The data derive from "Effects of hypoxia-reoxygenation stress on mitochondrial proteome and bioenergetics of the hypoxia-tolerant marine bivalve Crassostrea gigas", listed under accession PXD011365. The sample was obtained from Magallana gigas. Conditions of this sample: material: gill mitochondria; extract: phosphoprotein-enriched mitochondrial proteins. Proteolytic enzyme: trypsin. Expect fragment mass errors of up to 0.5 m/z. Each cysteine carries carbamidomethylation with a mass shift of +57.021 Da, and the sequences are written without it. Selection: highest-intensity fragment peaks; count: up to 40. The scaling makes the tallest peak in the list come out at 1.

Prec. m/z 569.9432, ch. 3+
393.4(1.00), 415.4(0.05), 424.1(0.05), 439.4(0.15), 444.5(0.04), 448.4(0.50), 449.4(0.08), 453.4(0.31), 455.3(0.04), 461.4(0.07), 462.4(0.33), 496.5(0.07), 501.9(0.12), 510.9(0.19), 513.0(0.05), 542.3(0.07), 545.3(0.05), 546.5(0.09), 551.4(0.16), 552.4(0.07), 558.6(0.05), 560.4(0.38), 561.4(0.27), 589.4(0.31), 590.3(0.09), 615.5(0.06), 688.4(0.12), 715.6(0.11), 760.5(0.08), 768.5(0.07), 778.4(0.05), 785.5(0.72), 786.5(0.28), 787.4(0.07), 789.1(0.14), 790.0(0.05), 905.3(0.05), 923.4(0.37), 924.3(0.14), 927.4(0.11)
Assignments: 393.4 y7²⁺, 453.4 b7-H2O²⁺, 461.4 y4, 462.4 b7²⁺, 501.9 b8-H2O²⁺, 510.9 b8²⁺, 545.3 b4, 551.4 b9-H2O²⁺, 560.4 b9²⁺, 589.4 y5, 590.3 y5 isotope, 688.4 y6, 715.6 y12²⁺, 760.5 b6, 768.5 y7-NH3, 785.5 y7, 786.5 y7 isotope, 789.1 y13²⁺, 905.3 b7-H2O, 923.4 b7, 924.3 b7 isotope
Rank 1: MFEHQSYPVQSQVK, secure, 99%
Elemental formula: C76H114N20O23S
Error: -0.5 ppm
Bonds covered: 8 of 13
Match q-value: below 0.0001